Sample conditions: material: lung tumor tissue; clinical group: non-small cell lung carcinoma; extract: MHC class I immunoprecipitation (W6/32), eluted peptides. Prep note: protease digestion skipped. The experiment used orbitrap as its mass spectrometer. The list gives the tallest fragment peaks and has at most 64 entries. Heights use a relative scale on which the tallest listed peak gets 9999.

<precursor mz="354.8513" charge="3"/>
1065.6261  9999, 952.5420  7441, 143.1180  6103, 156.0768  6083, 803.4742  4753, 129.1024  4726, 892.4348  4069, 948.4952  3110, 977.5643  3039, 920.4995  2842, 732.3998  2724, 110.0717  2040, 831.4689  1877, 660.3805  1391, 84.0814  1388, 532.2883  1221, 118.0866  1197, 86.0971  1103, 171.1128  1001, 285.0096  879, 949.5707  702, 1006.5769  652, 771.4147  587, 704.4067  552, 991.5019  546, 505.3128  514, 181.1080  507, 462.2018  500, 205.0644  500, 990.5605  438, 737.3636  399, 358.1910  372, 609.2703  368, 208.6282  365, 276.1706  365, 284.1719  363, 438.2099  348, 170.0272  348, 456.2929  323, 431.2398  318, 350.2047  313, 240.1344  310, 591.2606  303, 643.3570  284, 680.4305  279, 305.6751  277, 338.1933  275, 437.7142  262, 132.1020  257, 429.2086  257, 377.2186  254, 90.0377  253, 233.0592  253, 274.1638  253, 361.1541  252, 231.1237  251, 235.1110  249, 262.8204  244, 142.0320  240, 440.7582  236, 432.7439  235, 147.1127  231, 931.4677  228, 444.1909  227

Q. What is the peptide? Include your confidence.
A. AVCEKTFKH, 0.99

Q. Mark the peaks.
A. 156.0768 y(1); 284.1719 y(2); 431.2398 y(3); 532.2883 y(4); 660.3805 y(5); 892.4348 y(7); 991.5019 y(8); 171.1128 b(2); 643.3570 y(5)-NH3; 771.4147 y(6)-H2O; 437.7142 y(7)-H2O++; 438.2099 y(7)-NH3++; 143.1180 a(2); 361.1541 internal CEK; 377.2186 internal KTF; 462.2018 internal CEKT; 505.3128 internal KTFK; 84.0814 immonium K-NH3; 110.0717 immonium H

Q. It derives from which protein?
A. Zinc finger protein 319 (ZNF319, Q9P2F9), residues 261 to 269.

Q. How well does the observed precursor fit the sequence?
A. Referenced to the computed m/z of 354.8515, the error is -0.7 ppm.